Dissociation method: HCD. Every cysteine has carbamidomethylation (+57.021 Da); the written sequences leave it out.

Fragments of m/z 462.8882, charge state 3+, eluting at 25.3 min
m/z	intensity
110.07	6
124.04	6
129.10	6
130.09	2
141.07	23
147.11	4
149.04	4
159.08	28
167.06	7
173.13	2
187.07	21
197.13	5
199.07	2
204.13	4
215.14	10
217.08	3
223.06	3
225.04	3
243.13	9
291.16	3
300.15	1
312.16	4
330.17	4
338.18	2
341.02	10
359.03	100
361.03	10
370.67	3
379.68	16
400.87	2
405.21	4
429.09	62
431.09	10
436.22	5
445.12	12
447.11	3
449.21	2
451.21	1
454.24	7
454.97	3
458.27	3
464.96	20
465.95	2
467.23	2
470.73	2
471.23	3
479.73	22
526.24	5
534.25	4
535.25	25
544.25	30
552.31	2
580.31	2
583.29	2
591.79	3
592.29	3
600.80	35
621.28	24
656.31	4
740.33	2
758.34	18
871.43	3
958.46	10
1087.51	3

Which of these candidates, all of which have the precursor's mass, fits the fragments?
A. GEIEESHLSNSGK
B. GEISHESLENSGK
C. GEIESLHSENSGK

Option C, GEIESLHSENSGK.

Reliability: 0.99
Explained peaks: 110.07 -> immonium H, 129.10 -> y1-H2O, 130.09 -> y1-NH3, 147.11 -> y1, 159.08 -> a2, 187.07 -> b2, 199.07 -> int ES-H2O, 204.13 -> y2, 215.14 -> int EI-CO, 217.08 -> int ES, 243.13 -> int EI, 291.16 -> y3, 300.15 -> b3, 312.16 -> int IES-H2O, 330.17 -> int IES, 338.18 -> int SLH, 370.67 -> y7-H2O^2, 379.68 -> y7^2, 400.87 -> y11^3, 405.21 -> y4, 436.22 -> y8^2, 467.23 -> int ESLH, 470.73 -> y9-H2O^2, 479.73 -> y9^2, 534.25 -> y5, 535.25 -> y10-H2O^2, 544.25 -> y10^2, 591.79 -> y11-H2O^2, 592.29 -> y11-H2O^2 iso1, 600.80 -> y11^2, 621.28 -> y6, 656.31 -> y12-H2O^2, 740.33 -> y7-H2O, 758.34 -> y7, 871.43 -> y8, 958.46 -> y9, 1087.51 -> y10